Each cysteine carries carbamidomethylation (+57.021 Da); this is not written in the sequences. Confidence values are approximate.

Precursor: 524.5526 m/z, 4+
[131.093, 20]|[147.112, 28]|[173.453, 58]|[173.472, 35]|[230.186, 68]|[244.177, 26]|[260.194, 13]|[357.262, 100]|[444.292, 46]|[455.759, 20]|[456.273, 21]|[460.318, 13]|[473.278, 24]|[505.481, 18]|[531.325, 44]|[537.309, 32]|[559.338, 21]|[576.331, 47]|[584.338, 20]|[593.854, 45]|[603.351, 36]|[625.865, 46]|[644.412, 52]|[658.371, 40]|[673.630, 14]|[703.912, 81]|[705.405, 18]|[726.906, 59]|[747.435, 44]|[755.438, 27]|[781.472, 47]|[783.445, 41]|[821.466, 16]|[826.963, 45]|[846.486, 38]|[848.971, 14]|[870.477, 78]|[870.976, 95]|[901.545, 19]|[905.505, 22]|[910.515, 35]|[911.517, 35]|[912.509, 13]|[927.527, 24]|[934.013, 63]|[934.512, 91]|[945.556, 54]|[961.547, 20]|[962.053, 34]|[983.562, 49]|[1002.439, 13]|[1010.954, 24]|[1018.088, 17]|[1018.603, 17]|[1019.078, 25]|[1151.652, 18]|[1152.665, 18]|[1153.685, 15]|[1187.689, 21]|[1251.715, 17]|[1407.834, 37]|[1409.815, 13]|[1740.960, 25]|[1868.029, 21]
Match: VIEPFSRVQIEHISSLIK
Assignment confidence: very high, 99%
Mods: none | Elemental formula: C96H159N25O27 | Mass error: -1.2 ppm | Intensity explained: 74% | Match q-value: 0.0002 | Taxon: Mus musculus
Marked peaks: y_1 (147.112), z_1 (131.093), z_2 (244.177), z_3 (357.262), z_4 (444.292), z_5 (531.325), z_6 (644.412), z_7 (781.472), z_8 (910.515), z_8²⁺ (455.759), z_10 (1151.652), z_10²⁺ (576.331), z_11²⁺ (625.865), z_12²⁺ (703.912), z_13²⁺ (747.435), z_16²⁺ (934.013), c_2 (230.186), c_4 (456.273), c_5 (603.351), c_7 (846.486), c_8 (945.556), c_8²⁺ (473.278), c_9²⁺ (537.309), c_10²⁺ (593.854), c_11²⁺ (658.371), c_12²⁺ (726.906), c_13²⁺ (783.445), c_14²⁺ (826.963), c_15²⁺ (870.477), c_17²⁺ (983.562), z_8+H (911.517), z_10+H (1152.665), z_12+H (1407.834), z_16+H (1868.029), c_15²⁺ isotope (870.976), z_16²⁺ isotope (934.512)

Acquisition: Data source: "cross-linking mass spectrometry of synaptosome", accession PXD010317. Organism: Mus musculus. Synaptosomes/microsomes isolated by sucrose-gradient centrifugation, cross-linked with 1 mM DSSO, reduced, alkylated, Lys-C/trypsin digested, SCX fractionated; C18 reversed-phase LC on Orbitrap with CID-MS2-MS3-ETD-MS2 acquisition. The proteins underwent trypsin digestion. Peptides were fragmented with ETD and the spectra were recorded on LTQ Orbitrap Elite.